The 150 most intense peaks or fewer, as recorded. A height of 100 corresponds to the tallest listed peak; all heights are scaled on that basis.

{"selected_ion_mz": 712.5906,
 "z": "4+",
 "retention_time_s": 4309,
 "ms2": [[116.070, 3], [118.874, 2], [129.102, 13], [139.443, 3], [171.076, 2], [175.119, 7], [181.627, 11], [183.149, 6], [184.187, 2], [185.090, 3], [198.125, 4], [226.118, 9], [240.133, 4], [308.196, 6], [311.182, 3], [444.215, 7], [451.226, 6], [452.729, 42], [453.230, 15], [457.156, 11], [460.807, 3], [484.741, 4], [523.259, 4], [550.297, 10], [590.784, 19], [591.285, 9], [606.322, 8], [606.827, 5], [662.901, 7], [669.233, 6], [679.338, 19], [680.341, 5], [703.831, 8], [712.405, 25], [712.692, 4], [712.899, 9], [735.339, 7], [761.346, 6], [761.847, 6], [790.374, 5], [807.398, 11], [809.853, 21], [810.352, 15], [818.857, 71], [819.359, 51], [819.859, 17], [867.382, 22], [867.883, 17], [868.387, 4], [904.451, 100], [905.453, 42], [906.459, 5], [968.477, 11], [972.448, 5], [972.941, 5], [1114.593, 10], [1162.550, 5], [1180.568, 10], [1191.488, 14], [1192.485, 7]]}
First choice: TSEKPGRPDPDPEDDPPIPQEVFER
Match confidence: high, 99%
Mods: none | Monoisotopic mass: 2846.3359 Da | Explained intensity: 83% | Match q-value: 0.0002 | Source protein: Uncharacterized protein PAM68-like (At5g52780, Q9LTD9) | Organism: Arabidopsis thaliana | Order taken from the database: T1-D9, P10-D11, P12-E13, P17-I18, F23-E24
Matched peaks: 171.076 = b2-H2O | 175.119 = y1 | 226.118 = y3++ | 308.196 = internal-PPI | 311.182 = internal-PGR | 444.215 = y7-NH3++ | 451.226 = y3 | 452.729 = y7++ | 453.230 = y7++ isotope | 457.156 = internal-DPED | 484.741 = b9++ | 523.259 = internal-PGRPD | 550.297 = y4 | 590.784 = b11++ | 591.285 = b11++ isotope | 606.322 = y10++ | 606.827 = y10++ isotope | 669.233 = internal-PDPEDD | 679.338 = y5 | 680.341 = y5 isotope | 703.831 = b13++ | 761.346 = b14++ | 761.847 = b14++ isotope | 790.374 = y6-NH3 | 807.398 = y6 | 809.853 = b15-H2O++ | 810.352 = b15-H2O++ isotope | 818.857 = b15++ | 819.359 = b15++ isotope | 819.859 = b15++ 2nd isotope | 867.382 = b16++ | 867.883 = b16++ isotope | 868.387 = b16++ 2nd isotope | 904.451 = y7 | 905.453 = y7 isotope | 906.459 = y7 2nd isotope | 968.477 = b9 | 972.448 = b18++ | 1114.593 = y9 | 1162.550 = b11-H2O | 1180.568 = b11

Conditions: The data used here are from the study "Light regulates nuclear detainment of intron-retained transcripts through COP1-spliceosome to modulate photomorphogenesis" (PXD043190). The material is from Arabidopsis thaliana. Conditions of this sample: genotype: DCS3 overexpression (HA tag); treatment: immunoprecipitation bait DCS3 (HA tag). The protein sample was treated with trypsin for digestion. Fragment spectra were generated by HCD and measured on Orbitrap Fusion.